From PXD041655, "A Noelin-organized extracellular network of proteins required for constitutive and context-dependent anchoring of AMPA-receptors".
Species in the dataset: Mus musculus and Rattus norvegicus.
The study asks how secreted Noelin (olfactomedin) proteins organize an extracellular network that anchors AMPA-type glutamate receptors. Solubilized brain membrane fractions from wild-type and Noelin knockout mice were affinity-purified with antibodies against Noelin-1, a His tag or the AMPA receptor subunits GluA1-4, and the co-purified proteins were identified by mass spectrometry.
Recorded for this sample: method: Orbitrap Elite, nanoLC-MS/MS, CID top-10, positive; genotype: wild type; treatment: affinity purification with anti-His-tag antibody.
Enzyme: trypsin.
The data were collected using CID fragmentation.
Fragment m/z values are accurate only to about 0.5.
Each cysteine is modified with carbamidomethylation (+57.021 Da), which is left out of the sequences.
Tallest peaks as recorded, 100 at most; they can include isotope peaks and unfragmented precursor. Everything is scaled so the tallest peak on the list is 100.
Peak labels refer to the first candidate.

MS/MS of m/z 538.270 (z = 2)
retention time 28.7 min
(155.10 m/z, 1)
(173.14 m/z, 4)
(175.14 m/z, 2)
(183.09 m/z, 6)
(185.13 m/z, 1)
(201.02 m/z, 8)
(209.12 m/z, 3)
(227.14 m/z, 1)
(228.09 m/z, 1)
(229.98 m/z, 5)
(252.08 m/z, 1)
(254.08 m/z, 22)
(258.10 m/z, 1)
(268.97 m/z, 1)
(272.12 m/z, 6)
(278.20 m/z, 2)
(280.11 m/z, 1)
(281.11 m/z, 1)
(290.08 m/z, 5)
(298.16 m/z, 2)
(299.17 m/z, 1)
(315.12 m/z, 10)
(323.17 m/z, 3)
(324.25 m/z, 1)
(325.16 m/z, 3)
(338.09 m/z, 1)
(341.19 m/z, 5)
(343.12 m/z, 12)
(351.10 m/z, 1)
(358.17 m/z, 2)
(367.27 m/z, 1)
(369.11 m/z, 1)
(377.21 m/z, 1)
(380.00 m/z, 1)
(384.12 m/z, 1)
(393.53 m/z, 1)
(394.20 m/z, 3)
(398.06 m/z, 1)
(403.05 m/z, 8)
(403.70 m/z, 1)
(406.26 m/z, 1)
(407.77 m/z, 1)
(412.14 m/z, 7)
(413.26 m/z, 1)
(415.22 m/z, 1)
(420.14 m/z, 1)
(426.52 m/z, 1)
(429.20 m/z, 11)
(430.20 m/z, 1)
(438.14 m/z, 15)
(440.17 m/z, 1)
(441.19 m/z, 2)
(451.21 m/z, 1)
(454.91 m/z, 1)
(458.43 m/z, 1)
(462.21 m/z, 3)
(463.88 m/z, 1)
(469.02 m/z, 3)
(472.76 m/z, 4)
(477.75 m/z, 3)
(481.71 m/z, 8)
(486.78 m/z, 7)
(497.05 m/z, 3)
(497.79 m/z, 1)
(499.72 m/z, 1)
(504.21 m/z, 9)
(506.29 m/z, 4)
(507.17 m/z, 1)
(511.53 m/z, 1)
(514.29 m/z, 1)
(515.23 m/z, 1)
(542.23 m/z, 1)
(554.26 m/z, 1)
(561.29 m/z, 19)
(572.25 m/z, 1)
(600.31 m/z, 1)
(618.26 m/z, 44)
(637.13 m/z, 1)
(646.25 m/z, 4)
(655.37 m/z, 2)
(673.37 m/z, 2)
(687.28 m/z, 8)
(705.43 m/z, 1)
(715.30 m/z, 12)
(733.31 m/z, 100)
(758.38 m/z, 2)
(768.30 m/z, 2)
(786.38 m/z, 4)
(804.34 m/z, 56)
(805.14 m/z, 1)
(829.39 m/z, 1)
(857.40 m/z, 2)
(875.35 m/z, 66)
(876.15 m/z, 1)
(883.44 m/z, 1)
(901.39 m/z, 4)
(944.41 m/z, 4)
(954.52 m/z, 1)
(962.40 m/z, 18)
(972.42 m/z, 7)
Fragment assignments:
* 290.08 = y2+ +DR
* 504.21 = y4+ +TL
* 561.29 = y5+ +G
* 618.26 = y6+ +G
* 733.31 = y7+ +S(+27.99)
* 804.34 = y8+ +A
* 875.35 = y9+ +A
* 438.14 = y9++
* 962.40 = y10+ +S
* 481.71 = y10++
* 201.02 = b2+ +LS
* 343.12 = b4+ +AA
* 901.39 = b10+
* 715.30 = y7-H2O+
* 429.20 = y9-H2O++
* 944.41 = y10-H2O+
* 183.09 = b2-H2O+
* 254.08 = b3-H2O+
* 325.16 = b4-H2O+
* 441.19 = b5-NH3+
* 768.30 = b9-H2O+
* 173.14 = a2+
* 315.12 = a4+
* 758.38 = a9+
Leading candidate: LSAAS(+27.99)GGTLDR
Certainty: highly likely, 90%
Next best: none found
Modifications: formylation on S5
Formula: C43H74N14O18
Calculated mass: 1074.5306 Da
Matched intensity: 75%
Observed mass: 1074.525 Da
Residues the ladder does not order: T8-L9